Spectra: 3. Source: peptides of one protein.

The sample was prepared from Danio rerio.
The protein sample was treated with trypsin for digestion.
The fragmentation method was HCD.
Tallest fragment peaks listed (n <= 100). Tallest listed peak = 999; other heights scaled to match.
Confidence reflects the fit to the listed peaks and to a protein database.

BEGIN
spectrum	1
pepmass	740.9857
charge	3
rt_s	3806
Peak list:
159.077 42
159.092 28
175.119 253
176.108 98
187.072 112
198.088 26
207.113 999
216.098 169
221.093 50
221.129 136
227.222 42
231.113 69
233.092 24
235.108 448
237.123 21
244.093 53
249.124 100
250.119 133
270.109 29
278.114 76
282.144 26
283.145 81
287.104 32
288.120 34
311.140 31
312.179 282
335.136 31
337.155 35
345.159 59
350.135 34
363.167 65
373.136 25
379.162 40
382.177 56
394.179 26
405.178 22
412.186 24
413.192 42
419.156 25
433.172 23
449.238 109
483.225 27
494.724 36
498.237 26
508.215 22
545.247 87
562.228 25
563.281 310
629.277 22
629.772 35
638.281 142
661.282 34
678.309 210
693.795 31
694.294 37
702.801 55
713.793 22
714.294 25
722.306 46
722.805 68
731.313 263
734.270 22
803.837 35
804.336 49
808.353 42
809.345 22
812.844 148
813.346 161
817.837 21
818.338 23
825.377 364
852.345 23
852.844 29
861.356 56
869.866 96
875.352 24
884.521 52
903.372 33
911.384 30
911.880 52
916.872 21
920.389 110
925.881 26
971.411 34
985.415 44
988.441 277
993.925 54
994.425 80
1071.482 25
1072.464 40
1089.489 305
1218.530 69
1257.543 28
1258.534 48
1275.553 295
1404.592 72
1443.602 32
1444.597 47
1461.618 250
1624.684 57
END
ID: AYFTNYGEGETYFDNHHR
Confidence: secure, 99%
Labelled peaks: int. GE-CO at 159.077, y1+ at 175.119, int. GE at 187.072, int. TN-H2O at 198.088, a2+ at 207.113, int. TN at 216.098, int. YG at 221.093, int. FT-CO at 221.129, int. FT-H2O at 231.113, b2+ at 235.108, int. GEG at 244.093, int. FT at 249.124, int. NY-CO at 250.119, int. GET-H2O at 270.109, int. NY at 278.114, y4++ at 282.144, int. YF-CO at 283.145, int. GET at 288.120, int. YF at 311.140, y2+ at 312.179, int. NYG at 335.136, int. FTN-H2O at 345.159, int. YGE at 350.135, int. FTN at 363.167, int. GEGE at 373.136, int. TNY at 379.162, b3+ at 382.177, int. YFT-H2O at 394.179, int. YFT at 412.186, y6++ at 413.192, y3+ at 449.238, b4+ at 483.225, y7++ at 494.724, y8++ at 545.247, y4+ at 563.281, y10-H2O++ at 629.277, y10-NH3++ at 629.772, y10++ at 638.281, y5-NH3+ at 661.282, y5+ at 678.309, y11-H2O++ at 693.795, y11-NH3++ at 694.294, y11++ at 702.801, y12-H2O++ at 722.306, y12-NH3++ at 722.805, y12++ at 731.313, y13-H2O++ at 803.837, y13-NH3++ at 804.336, y6-NH3+ at 808.353, y13++ at 812.844, y13++ 13C at 813.346, y6+ at 825.377, y14-NH3++ at 861.356, y14++ at 869.866, y15-H2O++ at 911.384, y15-NH3++ at 911.880, y15++ at 920.389, y7-NH3+ at 971.411, b9-H2O+ at 985.415, y7+ at 988.441, y16++ at 993.925, y16++ 13C at 994.425, y8-H2O+ at 1071.482, y8-NH3+ at 1072.464, y8+ at 1089.489, y9+ at 1218.530, y10-H2O+ at 1257.543, y10-NH3+ at 1258.534, y10+ at 1275.553, y11+ at 1404.592, y12-H2O+ at 1443.602, y12-NH3+ at 1444.597, y12+ at 1461.618, y13+ at 1624.684

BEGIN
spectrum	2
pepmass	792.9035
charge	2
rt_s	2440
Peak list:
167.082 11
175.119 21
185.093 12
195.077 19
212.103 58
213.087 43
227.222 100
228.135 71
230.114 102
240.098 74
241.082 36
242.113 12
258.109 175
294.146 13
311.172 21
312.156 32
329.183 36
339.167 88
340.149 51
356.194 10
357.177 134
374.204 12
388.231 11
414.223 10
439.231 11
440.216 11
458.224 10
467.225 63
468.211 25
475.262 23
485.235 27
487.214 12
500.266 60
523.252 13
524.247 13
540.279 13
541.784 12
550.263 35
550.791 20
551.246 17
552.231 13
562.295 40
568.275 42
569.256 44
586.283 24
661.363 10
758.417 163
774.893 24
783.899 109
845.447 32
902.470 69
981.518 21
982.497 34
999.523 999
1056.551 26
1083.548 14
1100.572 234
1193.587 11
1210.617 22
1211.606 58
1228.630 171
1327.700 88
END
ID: QEVQTPGSPVSSGGVR
Confidence: secure, 99%
Labelled peaks: int. SP-H2O at 167.082, y1+ at 175.119, int. SP at 185.093, int. VQ at 228.135, a2+ at 230.114, b2-H2O+ at 240.098, b2-NH3+ at 241.082, int. PGS at 242.113, b2+ at 258.109, a3+ at 329.183, b3-H2O+ at 339.167, b3-NH3+ at 340.149, b3+ at 357.177, y4+ at 388.231, y9-H2O++ at 414.223, int. EVQT at 458.224, b4-H2O+ at 467.225, b4-NH3+ at 468.211, y5+ at 475.262, b4+ at 485.235, y11++ at 500.266, y12-H2O++ at 541.784, y12++ at 550.791, y6+ at 562.295, b5-H2O+ at 568.275, b5-NH3+ at 569.256, b5+ at 586.283, y7+ at 661.363, y8+ at 758.417, p-H2O++ at 783.899, y9+ at 845.447, y10+ at 902.470, y11-H2O+ at 981.518, y11-NH3+ at 982.497, y11+ at 999.523, y12-NH3+ at 1083.548, y12+ at 1100.572, y13-H2O+ at 1210.617, y13-NH3+ at 1211.606, y13+ at 1228.630, y14+ at 1327.700

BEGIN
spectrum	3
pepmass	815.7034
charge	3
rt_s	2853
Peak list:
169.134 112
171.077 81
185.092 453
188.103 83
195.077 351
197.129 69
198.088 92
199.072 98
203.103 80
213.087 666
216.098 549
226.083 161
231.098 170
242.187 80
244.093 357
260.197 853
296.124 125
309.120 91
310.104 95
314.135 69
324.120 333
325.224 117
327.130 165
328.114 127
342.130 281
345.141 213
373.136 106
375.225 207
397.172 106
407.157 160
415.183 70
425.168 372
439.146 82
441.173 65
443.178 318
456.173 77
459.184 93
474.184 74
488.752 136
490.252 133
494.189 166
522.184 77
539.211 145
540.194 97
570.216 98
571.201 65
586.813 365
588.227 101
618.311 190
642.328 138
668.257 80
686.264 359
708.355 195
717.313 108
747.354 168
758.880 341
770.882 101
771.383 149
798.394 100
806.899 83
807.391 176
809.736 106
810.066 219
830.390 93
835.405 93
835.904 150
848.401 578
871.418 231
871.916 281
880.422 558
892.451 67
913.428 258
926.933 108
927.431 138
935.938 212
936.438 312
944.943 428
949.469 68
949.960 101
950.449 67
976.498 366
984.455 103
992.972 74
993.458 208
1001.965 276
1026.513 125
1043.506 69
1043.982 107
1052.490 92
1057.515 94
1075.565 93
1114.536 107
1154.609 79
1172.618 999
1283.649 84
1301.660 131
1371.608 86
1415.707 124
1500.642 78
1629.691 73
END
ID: (pyro)-QTETNEENTNEPVKTEQDDLK
Confidence: secure, 99%
Labelled peaks: int. PV-CO at 169.134, a2+ at 185.092, int. TN-CO at 188.103, b2-H2O+ at 195.077, int. PV at 197.129, int. TN-H2O at 198.088, int. TE-CO at 203.103, b2+ at 213.087, int. TN at 216.098, int. NE-H2O at 226.083, int. TE at 231.098, y2-H2O+ at 242.187, int. NE at 244.093, y2+ at 260.197, a3+ at 314.135, b3-H2O+ at 324.120, int. PVK at 325.224, int. ETN-H2O at 327.130, b3+ at 342.130, int. ETN at 345.141, int. NEE at 373.136, y3+ at 375.225, a4+ at 415.183, b4-H2O+ at 425.168, b4+ at 443.178, int. ENTN at 459.184, int. ETNE at 474.184, y8++ at 488.752, y4+ at 490.252, b5-H2O+ at 539.211, b5-NH3+ at 540.194, y10++ at 586.813, y5+ at 618.311, y11-H2O++ at 642.328, b6-H2O+ at 668.257, b6+ at 686.264, y12++ at 708.355, y6+ at 747.354, y13++ at 758.880, y14-H2O++ at 806.899, y14-NH3++ at 807.391, y7-H2O+ at 830.390, y7+ at 848.401, y15-H2O++ at 871.418, y15-NH3++ at 871.916, y15++ at 880.422, y16-H2O++ at 935.938, y16-NH3++ at 936.438, y16++ at 944.943, y8+ at 976.498, y17-NH3++ at 993.458, y17++ at 1001.965, y18-NH3++ at 1043.982, y18++ at 1052.490, y9+ at 1075.565, y10-H2O+ at 1154.609, y10+ at 1172.618, y11-H2O+ at 1283.649, y11+ at 1301.660, y12+ at 1415.707

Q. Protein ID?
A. Zygote arrest protein 1 (zar1, Q7T3T8).

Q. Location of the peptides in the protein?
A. AYFTNYGEGETYFDNHHR (34-51), QEVQTPGSPVSSGGVR (111-126), QTETNEENTNEPVKTEQDDLK (198-218).

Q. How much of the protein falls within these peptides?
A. The peptides include 55 of the 329 residues of the protein (17%).